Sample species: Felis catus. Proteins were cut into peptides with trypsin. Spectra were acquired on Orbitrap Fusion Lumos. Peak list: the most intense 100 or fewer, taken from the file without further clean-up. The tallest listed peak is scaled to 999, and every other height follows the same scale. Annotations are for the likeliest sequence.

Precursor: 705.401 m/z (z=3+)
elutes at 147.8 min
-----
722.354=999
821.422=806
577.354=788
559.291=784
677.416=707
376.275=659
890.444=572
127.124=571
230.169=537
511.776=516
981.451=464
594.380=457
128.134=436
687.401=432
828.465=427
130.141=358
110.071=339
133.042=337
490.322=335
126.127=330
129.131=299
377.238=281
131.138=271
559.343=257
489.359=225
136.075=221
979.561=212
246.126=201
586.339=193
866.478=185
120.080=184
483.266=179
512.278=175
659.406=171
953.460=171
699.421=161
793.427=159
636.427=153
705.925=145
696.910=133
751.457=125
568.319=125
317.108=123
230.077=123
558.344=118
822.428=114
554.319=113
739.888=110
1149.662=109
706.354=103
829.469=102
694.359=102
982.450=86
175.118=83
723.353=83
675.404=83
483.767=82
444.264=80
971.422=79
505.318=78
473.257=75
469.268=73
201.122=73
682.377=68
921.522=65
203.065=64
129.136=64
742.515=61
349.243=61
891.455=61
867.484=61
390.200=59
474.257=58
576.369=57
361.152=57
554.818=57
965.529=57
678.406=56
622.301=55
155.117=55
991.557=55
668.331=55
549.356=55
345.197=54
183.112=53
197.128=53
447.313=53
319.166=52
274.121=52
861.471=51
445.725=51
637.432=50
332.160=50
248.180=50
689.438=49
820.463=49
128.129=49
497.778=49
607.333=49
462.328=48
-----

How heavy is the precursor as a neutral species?
By the relation M = (m/z − 1.00728) × 3, M is 2113.181 Da.

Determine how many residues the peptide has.
It contains 14 residues.

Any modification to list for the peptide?
Yes, list a TMT 6/10/11-plex tag on the N-terminus and a TMT 6/10/11-plex tag on K14.

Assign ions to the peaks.
110.071 (Imm-H); 120.080 (Imm-F); 126.127 (reporter); 127.124 (reporter); 128.129 (reporter); 128.134 (reporter); 129.131 (reporter); 129.136 (reporter); 130.141 (reporter); 131.138 (reporter); 230.169 (tag ion); 376.275 (y1); 473.257 (b2); 483.266 (b6(2+)); 483.767 (b6(2+) 13C); 489.359 (y2); 511.776 (b7(2+)); 512.278 (b7(2+) 13C); 558.344 (a3); 568.319 (b8(2+)); 586.339 (b3); 636.427 (y3); 637.432 (y3 13C); 682.377 (b10(2+)); 699.421 (b4); 739.888 (b11(2+)); 751.457 (y4); 828.465 (b5); 829.469 (b5 13C); 866.478 (y5); 867.484 (y5 13C); 965.529 (b6); 979.561 (y6); 1149.662 (y8)

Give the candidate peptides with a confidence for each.
(+229.16)-ENLIEHGLLDDFLK(+229.16)
Conf.: almost certain, 99%
Also possible: none in contention

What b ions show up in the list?
b2, b3, b4, b5, b6, b7, b8, b10 and b11.